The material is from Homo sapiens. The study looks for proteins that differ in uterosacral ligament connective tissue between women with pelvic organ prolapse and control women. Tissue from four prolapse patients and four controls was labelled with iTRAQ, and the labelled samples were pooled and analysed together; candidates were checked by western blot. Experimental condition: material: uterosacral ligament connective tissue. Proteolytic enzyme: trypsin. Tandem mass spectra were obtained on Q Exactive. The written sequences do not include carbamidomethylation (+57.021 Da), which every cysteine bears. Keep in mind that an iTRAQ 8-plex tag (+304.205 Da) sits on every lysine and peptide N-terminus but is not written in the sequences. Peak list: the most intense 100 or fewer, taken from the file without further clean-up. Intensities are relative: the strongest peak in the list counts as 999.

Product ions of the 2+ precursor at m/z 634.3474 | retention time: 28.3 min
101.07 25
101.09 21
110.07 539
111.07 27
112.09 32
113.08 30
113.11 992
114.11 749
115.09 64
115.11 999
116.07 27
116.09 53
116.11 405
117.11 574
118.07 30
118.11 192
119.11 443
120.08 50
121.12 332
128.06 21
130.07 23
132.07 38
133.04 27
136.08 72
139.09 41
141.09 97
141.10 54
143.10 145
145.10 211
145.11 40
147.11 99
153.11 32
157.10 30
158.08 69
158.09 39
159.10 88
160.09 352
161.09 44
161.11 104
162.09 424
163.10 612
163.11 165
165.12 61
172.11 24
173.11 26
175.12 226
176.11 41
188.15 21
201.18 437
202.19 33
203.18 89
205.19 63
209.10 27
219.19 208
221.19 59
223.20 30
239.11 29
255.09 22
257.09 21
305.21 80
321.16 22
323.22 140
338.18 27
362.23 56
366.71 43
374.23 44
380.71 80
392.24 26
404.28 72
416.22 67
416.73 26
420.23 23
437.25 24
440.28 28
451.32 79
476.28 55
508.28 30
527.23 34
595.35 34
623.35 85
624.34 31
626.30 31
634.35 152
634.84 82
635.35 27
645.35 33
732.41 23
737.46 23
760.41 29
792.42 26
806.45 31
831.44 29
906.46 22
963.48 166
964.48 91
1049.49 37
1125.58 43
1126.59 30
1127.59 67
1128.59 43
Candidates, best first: {"GNFHAVYR": 0.99}
Precursor neutral mass: 1266.680 Da; Order not fixed by the main ion series: none
Labelled peaks:
175.12,y1+
338.18,y2+
437.25,y3+
508.28,y4+
645.35,y5+
792.42,y6+
906.46,y7+
362.23,b1+
476.28,b2+
623.35,b3+
760.41,b4+
380.71,b4++
831.44,b5+
416.22,b5++
158.09,y1-NH3+
321.16,y2-NH3+
595.35,a3+
732.41,a4+
634.35,parent++
110.07,imm(H)
112.09,imm(R-NH3)
136.08,imm(Y)
113.11,reporter
114.11,reporter
115.11,reporter
116.11,reporter
117.11,reporter
118.11,reporter
119.11,reporter
121.12,reporter
111.07,imm(H) isotope
416.73,b5++ isotope
634.84,parent++ isotope